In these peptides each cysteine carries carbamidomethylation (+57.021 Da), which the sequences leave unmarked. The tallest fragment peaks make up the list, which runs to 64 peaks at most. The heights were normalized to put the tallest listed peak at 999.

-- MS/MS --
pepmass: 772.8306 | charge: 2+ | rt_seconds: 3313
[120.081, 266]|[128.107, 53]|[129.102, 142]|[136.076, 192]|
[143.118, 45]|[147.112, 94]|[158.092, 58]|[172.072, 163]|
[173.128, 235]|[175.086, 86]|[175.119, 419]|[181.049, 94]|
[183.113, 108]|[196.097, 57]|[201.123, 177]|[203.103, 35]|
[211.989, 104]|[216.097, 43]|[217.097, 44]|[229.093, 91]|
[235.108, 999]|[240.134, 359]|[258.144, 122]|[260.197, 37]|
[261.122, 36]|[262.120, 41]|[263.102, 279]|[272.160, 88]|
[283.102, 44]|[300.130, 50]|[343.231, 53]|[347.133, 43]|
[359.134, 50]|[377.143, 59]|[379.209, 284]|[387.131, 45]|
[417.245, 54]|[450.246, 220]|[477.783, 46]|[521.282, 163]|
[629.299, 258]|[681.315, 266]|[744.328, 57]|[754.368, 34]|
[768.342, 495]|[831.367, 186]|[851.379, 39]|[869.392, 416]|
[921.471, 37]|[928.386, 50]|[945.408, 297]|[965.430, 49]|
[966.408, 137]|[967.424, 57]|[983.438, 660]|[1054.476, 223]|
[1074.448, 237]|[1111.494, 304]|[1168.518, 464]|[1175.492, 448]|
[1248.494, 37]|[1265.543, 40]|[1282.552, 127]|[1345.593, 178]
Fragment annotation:
175.119: y1
379.209: y3
450.246: y4
521.282: y5
681.315: y6
768.342: y7
869.392: y8
983.438: y9
1054.476: y10
1111.494: y11
1168.518: y12
1282.552: y13
263.102: b2
377.143: b3
158.092: y1-NH3
851.379: y8-H2O
965.430: y9-H2O
966.408: y9-NH3
1265.543: y13-NH3
359.134: b3-H2O
235.108: a2
172.072: int. NG
216.097: int. NT
229.093: int. NGG
262.120: int. FN
300.130: int. NGGA
120.081: Imm-F
Suggested sequence: DFNGGANTSCAAGFR (prob. 0.99)
Modified residues: only the fixed ones
Theoretical neutral mass: 1543.6474 Da
Share of listed intensity explained: 60%
Precursor neutral mass: 1543.647 Da
Stretches of unproven order: D1-F2, G13-F14
Probable second peptide in the scan: VTGLTENSDYQYR [z=2] - b2 201.123, b3 258.144, y5 744.328, y6 831.367, y7 945.408, y8 1074.448, y9 1175.492, y11 1345.593

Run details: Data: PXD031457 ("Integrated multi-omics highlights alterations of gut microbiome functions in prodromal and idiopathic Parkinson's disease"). Sample conditions: organism: human gut metagenome; material: feces; clinical group: idiopathic REM sleep behaviour disorder. For digestion, trypsin was used. Mass spectrometer: Q Exactive HF.